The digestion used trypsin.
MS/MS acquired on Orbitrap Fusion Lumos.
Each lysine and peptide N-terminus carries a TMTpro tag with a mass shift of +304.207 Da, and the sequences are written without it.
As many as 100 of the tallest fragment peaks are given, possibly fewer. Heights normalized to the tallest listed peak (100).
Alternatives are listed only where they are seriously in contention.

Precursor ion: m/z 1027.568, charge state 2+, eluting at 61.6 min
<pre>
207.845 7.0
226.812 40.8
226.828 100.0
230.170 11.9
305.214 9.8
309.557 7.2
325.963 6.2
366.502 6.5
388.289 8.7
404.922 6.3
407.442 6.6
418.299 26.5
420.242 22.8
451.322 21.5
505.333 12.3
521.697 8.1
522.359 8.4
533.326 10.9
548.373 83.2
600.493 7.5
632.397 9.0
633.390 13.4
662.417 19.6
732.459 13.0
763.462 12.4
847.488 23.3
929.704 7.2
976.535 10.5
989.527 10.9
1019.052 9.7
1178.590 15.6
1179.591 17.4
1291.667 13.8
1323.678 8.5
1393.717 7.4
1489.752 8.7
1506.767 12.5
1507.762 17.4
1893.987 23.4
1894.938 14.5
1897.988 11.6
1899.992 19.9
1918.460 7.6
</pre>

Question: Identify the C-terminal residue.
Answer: K = lysine.

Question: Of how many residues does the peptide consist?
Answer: Residues: 13.

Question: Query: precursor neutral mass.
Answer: Evaluating 2 × (m/z − 1.00728) gives 2053.121 Da.

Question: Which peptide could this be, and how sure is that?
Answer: LSQVDESDLTNPK
Confidence in the match: very high

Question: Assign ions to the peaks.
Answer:
intact tag: 305.214
b1: 418.299
y1: 451.322
b2: 505.333
y2: 548.373
b3: 633.390
y3: 662.417
b4: 732.459
y4: 763.462
b5: 847.488
b6: 976.535
p-NH3²⁺: 1019.052
b8: 1178.590
b8 iso1: 1179.591
b9: 1291.667
b11-NH3: 1489.752
b11: 1506.767
b11 iso1: 1507.762

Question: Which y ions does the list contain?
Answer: y1, y2, y3 and y4.

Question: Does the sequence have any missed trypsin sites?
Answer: No missed sites.

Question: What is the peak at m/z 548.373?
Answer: m/z 548.373 = y2; the last 2 residues (PK), charge 1+.

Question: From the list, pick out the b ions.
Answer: b1, b2, b3, b4, b5, b6, b8, b9 and b11.